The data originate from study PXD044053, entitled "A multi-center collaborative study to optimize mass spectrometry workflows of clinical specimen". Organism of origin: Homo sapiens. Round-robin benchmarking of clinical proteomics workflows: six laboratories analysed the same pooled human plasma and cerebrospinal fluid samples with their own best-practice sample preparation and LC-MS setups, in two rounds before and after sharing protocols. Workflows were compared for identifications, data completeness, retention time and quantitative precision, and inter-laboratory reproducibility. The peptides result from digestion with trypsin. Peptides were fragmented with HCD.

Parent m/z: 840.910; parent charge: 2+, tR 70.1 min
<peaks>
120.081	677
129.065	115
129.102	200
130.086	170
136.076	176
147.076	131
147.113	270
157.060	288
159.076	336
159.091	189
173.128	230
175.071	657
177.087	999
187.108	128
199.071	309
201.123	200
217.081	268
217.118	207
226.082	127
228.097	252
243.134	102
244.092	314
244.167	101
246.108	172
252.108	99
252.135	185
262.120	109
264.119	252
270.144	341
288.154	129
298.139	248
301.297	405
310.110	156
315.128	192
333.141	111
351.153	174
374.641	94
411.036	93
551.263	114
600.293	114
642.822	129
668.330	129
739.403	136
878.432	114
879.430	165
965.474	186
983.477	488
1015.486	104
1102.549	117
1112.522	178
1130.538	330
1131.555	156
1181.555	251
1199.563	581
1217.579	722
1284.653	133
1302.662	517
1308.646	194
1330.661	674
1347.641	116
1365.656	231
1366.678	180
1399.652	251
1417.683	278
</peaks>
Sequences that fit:
- ESVGPLREDFSLSSSA (confident, 99%)
Modifications: none; Elemental formula: C71H113N19O28; Monoisotopic mass: 1679.8002 Da; Matched intensity: 65%; Source protein: Amyloid beta precursor like protein 2 (APLP2, Q06481); Taxon: Homo sapiens
Explained peaks: y2 (177.087), b11 (1217.579), Imm-F (120.081), b12 (1330.661), int. SS (175.071), b11-18 (1199.563), a12 (1302.662), b9 (983.477), y2-18 (159.076), b10 (1130.538), b2-18 (199.071), int. SS-18 (157.060), b13 (1417.683), b2 (217.081), y3 (264.119), b3-18 (298.139), y13 (1365.656), int. SL-28 (173.128), int. SL (201.123), y12 (1308.646), b9-18 (965.474), b10-18 (1112.522), y4 (351.153), y3-18 (246.108), b7 (739.403), int. SS-28 (147.076), a3 (288.154), int. SV (187.108), a10 (1102.549), y13-18 (1347.641), b11-18^2 (600.293), y6 (551.263), y4-18 (333.141)